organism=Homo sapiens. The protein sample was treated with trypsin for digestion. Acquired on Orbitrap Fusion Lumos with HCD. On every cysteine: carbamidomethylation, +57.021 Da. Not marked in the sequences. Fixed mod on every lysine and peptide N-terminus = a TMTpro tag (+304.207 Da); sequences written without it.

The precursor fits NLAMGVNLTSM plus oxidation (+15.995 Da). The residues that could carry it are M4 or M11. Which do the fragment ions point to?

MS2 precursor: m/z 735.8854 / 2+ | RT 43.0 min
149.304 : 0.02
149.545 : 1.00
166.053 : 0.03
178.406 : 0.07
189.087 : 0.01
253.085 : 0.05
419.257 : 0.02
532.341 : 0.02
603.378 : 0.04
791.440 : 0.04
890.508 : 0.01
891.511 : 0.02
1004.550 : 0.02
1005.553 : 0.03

Localized to M11: NLAMGVNLTSM(ox). The modification must be on M11, not on M4, to fit y1 at 166.053, y2 at 253.085 and b5 at 791.440.

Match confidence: 0.99
Annotation: 253.085 y2, 603.378 b3, 791.440 b5, 166.053 y1, 532.341 b2, 419.257 b1, 1004.550 b7, 189.087 y2-CH4SO, 890.508 b6